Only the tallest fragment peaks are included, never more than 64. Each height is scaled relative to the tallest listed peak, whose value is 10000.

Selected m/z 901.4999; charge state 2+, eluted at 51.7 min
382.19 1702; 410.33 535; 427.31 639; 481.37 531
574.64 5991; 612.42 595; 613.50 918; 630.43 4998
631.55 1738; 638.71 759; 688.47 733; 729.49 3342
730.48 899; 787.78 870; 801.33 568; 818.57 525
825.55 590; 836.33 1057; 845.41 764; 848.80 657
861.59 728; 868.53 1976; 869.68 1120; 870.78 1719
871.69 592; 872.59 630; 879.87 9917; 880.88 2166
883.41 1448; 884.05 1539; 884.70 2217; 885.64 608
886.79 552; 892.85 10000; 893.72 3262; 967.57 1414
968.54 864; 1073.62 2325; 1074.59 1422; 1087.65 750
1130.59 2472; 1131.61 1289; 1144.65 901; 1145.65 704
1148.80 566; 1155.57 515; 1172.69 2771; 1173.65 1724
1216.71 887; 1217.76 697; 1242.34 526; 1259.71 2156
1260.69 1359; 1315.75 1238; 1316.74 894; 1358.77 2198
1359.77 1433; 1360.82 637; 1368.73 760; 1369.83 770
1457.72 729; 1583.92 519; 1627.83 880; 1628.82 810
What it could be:
1. GGNVVVEYVRVPVGTTR, 99%
Modified residues: none; Molecular formula: C79H132N24O24; Theoretical neutral mass: 1800.9846 Da; Intensity explained: 62%; Bonds covered: 8 of 16; Residues whose order the peaks leave open: G1-N3, V6-E7, V9-R10, P12-V13, G14-T16
Ion assignments:
382.19 1702 "?"; 410.33 535 "b5-NH3+"; 427.31 639 "b5+"; 481.37 531 "?"
574.64 5991 "y10++"; 612.42 595 "y6-H2O+"; 613.50 918 "y6-NH3+"; 630.43 4998 "y6+"
631.55 1738 "y6+ iso1"; 638.71 759 "?"; 688.47 733 "y12++"; 729.49 3342 "y7+"
730.48 899 "y7+ iso1"; 787.78 870 "y14++"; 801.33 568 "b8-NH3+"; 818.57 525 "b8+"
825.55 590 "?"; 836.33 1057 "?"; 845.41 764 "?"; 848.80 657 "?"
861.59 728 "?"; 868.53 1976 "y8-NH3+"; 869.68 1120 "y8-NH3+ iso1"; 870.78 1719 "?"
871.69 592 "?"; 872.59 630 "?"; 879.87 9917 "?"; 880.88 2166 "?"
883.41 1448 "?"; 884.05 1539 "?"; 884.70 2217 "?"; 885.64 608 "?"
886.79 552 "?"; 892.85 10000 "precursor-H2O++"; 893.72 3262 "?"; 967.57 1414 "y9-NH3+"
968.54 864 "y9-NH3+ iso1"; 1073.62 2325 "b10+"; 1074.59 1422 "b10+ iso1"; 1087.65 750 "?"
1130.59 2472 "y10-NH3+"; 1131.61 1289 "y10-NH3+ iso1"; 1144.65 901 "a11+"; 1145.65 704 "?"
1148.80 566 "?"; 1155.57 515 "b11-NH3+"; 1172.69 2771 "b11+"; 1173.65 1724 "b11+ iso1"
1216.71 887 "?"; 1217.76 697 "?"; 1242.34 526 "?"; 1259.71 2156 "y11-NH3+"
1260.69 1359 "y11-NH3+ iso1"; 1315.75 1238 "?"; 1316.74 894 "?"; 1358.77 2198 "y12-NH3+"
1359.77 1433 "y12-NH3+ iso1"; 1360.82 637 "?"; 1368.73 760 "b13+"; 1369.83 770 "b13+ iso1"
1457.72 729 "y13-NH3+"; 1583.92 519 "?"; 1627.83 880 "b16+"; 1628.82 810 "b16+ iso1"

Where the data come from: The sample was taken from Magallana gigas. The proteins were cleaved with trypsin. MS2 fragmentation method: CID. Fragment m/z values are accurate only to about 0.5.